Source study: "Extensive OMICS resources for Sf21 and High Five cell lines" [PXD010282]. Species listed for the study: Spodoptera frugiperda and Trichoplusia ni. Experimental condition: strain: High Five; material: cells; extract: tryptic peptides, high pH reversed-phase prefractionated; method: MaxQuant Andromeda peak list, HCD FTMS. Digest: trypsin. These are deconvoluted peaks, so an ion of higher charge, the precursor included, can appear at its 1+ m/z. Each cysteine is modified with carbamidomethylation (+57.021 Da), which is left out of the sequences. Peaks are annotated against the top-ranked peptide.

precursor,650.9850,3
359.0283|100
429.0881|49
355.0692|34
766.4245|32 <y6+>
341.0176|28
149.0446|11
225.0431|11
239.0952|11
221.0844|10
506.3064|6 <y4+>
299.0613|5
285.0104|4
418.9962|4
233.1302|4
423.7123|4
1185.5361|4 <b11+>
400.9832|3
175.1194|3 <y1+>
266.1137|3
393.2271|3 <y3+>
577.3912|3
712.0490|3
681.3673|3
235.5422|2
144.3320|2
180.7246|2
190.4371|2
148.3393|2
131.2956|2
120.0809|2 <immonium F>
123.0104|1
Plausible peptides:
#1 TENRPGQSSNNPYLAFR, 0.90
Mods: none
Formula: C83H127N27O28
Calculated monoisotopic mass: 1949.9344 Da
Cleavages seen: 4 of 16
Measured neutral mass: 1949.933 Da
Stretches of unproven order: T1-N11, P12-Y13, A15-F16